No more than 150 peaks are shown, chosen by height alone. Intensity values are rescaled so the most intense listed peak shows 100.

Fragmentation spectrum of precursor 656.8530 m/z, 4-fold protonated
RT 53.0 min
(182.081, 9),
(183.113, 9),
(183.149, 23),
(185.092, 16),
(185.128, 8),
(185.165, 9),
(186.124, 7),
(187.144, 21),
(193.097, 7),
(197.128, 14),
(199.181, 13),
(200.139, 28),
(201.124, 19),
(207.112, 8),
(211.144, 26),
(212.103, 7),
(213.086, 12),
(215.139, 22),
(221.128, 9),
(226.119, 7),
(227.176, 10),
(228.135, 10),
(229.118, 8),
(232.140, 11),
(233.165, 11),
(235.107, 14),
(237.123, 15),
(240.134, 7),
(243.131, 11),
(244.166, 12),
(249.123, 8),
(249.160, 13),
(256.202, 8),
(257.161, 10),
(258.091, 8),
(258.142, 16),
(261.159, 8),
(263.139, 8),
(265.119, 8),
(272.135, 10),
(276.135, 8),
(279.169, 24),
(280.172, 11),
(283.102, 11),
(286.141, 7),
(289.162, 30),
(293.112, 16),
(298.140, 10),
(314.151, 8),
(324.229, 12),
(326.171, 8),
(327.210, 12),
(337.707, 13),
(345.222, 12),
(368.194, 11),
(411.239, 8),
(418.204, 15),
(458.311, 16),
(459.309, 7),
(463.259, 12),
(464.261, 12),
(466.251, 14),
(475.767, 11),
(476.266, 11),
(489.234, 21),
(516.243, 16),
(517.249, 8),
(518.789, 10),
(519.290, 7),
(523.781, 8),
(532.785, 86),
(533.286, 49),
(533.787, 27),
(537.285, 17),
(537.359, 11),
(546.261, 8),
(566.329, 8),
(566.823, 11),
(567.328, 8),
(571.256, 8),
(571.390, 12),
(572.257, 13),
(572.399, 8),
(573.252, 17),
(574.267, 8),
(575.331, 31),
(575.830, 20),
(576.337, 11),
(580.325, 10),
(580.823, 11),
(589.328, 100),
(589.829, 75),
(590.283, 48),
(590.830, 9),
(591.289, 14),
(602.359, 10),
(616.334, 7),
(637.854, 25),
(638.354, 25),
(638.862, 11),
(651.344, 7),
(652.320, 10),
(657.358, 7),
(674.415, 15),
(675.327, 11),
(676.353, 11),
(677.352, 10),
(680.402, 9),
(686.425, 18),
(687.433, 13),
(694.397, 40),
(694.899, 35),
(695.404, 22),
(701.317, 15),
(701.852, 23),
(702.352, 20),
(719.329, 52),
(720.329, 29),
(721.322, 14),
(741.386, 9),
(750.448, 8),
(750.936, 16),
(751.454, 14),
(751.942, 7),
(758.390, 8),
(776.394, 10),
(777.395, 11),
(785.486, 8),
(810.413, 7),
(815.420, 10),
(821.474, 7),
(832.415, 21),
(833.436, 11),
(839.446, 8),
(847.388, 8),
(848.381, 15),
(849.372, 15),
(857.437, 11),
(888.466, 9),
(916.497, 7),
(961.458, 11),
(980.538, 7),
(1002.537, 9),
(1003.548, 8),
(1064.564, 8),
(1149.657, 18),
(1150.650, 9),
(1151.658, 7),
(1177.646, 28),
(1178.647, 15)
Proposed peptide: [Carbamidomethyl]-RIPLHFENIPLLYEIETAENR (confidence 60%); or RIPLH[Carbamidomethyl]FENIPLLYEIETAENR (confidence 5%); or other (confidence 35%)
Measured neutral mass: 2623.383 Da
Assignments, taking the likeliest candidate: y2 (289.162) | y3 (418.204) | y4 (489.234) | y5 (590.283) | y6 (719.329) | y7 (832.415) | y8 (961.458) | b2 (327.210) | b5 (674.415) | b5^2+ (337.707) | b6 (821.474) | b6^2+ (411.239) | b7^2+ (475.767) | b8 (1064.564) | b8^2+ (532.785) | b9 (1177.646) | b9^2+ (589.328) | b10^2+ (637.854) | b11^2+ (694.397) | b11^3+ (463.259) | b12^2+ (750.936) | y2-NH3 (272.135) | y6-H2O (701.317) | b8-H2O^2+ (523.781) | b9-H2O^2+ (580.325) | b14-NH3^2+ (888.466) | a9 (1149.657) | IP-CO internal (183.149) | LL-CO internal (199.181) | NI-CO internal (200.139) | IP internal (211.144) | EI-CO internal (215.139) | LL internal (227.176) | NI internal (228.135) | EI internal (243.131) | YE-CO internal (265.119) | YE internal (293.112) | IPL internal (324.229) | PLLYE internal (616.334) | b7^2+ isotope (476.266) | b8^2+ isotope (533.286) | b8^2+ 2nd isotope (533.787) | b9-H2O^2+ isotope (580.823) | b9^2+ isotope (589.829) | y5 isotope (591.289) | b10^2+ isotope (638.354) | b11^2+ isotope (694.899) | b11^2+ 2nd isotope (695.404) | y6 isotope (720.329) | a9 isotope (1150.650) | a9 2nd isotope (1151.658) | b9 isotope (1178.647)

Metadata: Recorded for this sample: genotype: wild type. Digestion of the proteins employed trypsin. Fragmentation | HCD.